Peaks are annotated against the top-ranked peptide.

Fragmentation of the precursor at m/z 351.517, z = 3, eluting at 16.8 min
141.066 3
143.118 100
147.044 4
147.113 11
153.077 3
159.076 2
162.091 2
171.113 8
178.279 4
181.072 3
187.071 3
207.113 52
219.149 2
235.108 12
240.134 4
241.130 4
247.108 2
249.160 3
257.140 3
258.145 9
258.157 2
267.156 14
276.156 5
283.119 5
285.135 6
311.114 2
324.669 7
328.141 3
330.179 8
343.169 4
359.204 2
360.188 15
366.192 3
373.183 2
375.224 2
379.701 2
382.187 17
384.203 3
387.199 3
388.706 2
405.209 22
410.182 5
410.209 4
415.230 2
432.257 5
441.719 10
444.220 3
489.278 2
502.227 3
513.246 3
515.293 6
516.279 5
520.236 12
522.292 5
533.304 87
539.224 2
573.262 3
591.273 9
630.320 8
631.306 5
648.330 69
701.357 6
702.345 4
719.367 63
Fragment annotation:
143.118: a2
147.113: y1
159.076: internal AD-CO
171.113: b2
187.071: internal AD
207.113: internal YA-CO
235.108: internal YA
258.145: y2-H2O
258.157: internal TR
267.156: y4^2
276.156: y2
324.669: y5^2
360.188: y6^2
373.183: internal DTR
387.199: b4-H2O
405.209: b4
415.230: y3-NH3
432.257: y3
441.719: y7^2
444.220: internal ADTR
502.227: b5-H2O
515.293: y4-H2O
516.279: y4-NH3
520.236: b5
533.304: y4
630.320: y5-H2O
631.306: y5-NH3
648.330: y5
701.357: y6-H2O
702.345: y6-NH3
719.367: y6
Likeliest peptide: GLYADTREK
How sure: confident, 99%
Calculated mass: 1051.5298 Da | Intensity explained: 81% | Bonds covered: 7 of 8 | Stretches of unproven order: G1-L2

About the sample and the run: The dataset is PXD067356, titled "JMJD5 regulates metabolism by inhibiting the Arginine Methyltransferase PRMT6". Species listed for the study: Homo sapiens and Mus musculus. The protease used was trypsin. Tandem mass spectra were obtained on Orbitrap Fusion Lumos by means of HCD fragmentation.